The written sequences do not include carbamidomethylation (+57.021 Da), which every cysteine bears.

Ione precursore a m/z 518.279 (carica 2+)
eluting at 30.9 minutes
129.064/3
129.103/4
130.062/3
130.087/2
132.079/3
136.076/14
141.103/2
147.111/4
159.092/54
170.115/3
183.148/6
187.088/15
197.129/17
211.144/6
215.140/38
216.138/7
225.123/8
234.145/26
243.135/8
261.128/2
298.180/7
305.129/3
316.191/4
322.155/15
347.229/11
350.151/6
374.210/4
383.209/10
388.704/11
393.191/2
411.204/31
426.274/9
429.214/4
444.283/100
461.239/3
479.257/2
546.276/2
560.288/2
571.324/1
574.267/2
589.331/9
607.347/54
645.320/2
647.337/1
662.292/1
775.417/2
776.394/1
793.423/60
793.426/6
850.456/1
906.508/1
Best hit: ELWYPLSK 99%
PTMs: none
Molecular formula: C51H74N10O13
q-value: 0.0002
From protein: Cinnamoyl-CoA reductase 1-like (LOC101515390, A0A1S2XKC9)
Protein positions: 156-163
Taxon: Cicer arietinum
Precursor neutral mass: 1034.543 Da
Order not fixed by the main ion series: none
Peak labels:
129.103: y1-H2O
130.087: y1-NH3
136.076: immonium Y
147.111: y1
159.092: immonium W
183.148: int. PL-CO
211.144: int. PL
215.140: a2
216.138: y2-H2O
225.123: b2-H2O
234.145: y2
243.135: b2
322.155: int. WY-CO
347.229: y3
350.151: int. WY
374.210: int. YPL
388.704: y6-NH3++
411.204: b3-H2O
426.274: y4-H2O
429.214: b3
444.283: y4
461.239: int. YPLS
560.288: int. LWYP
574.267: b4-H2O
589.331: y5-H2O
607.347: y5
775.417: y6-H2O
776.394: y6-NH3
793.423: y6
906.508: y7

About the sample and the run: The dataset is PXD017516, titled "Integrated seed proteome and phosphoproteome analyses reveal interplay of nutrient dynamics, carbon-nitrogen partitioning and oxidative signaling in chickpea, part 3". Source species: Cicer arietinum. Sample conditions: material: seed; extract: TiO2 phosphopeptide enrichment. Protease for the digest: trypsin. Spectra from TripleTOF 6600.